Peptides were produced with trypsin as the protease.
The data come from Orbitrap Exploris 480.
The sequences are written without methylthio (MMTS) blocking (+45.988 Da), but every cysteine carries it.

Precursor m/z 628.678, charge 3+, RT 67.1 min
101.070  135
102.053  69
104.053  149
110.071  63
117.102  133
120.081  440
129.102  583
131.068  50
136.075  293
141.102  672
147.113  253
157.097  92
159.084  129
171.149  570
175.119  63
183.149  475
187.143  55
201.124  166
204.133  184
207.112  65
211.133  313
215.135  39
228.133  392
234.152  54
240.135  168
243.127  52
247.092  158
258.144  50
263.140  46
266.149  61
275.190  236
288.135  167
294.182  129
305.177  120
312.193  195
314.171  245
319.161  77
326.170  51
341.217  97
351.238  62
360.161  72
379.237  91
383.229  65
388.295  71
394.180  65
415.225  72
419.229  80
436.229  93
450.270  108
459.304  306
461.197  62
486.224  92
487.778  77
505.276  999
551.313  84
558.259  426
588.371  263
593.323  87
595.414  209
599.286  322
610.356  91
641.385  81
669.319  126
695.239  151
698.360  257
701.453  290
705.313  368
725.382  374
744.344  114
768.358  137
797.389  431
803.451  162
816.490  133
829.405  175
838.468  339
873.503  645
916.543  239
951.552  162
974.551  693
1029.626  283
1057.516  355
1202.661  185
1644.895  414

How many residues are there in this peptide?
18 residues in total.

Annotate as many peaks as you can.
m/z 147.11: y1
m/z 388.30: y3
m/z 588.37: y5
m/z 701.45: y6
m/z 351.24: y6^2+
m/z 816.49: y7
m/z 873.50: y8
m/z 974.55: y9
m/z 487.78: y9^2+
m/z 1202.66: y11
m/z 1644.90: y15
m/z 240.14: b3
m/z 450.27: b5
m/z 551.31: b6
m/z 797.39: b8
m/z 129.10: y1-H2O
m/z 593.32: y11-NH3^2+
m/z 141.10: a2
m/z 266.15: internal PAP
m/z 294.18: internal PIT-H2O
m/z 312.19: internal PIT
m/z 314.17: internal LEA
m/z 360.16: internal MDL
m/z 383.23: internal APIT
m/z 558.26: internal PITMD
m/z 104.05: immonium M

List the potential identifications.
APAPITMDLTGDLEALKK, secure, 99%

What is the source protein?
Rho GDP-dissociation inhibitor 2-like isoform X1 (ARHGDIB, A0AAD8G6F1, Acipenser oxyrinchus), residues 101 to 118.

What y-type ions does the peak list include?
y1, y3, y5, y6, y7, y8, y9, y11 and y15.

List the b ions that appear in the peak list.
b3, b5, b6 and b8.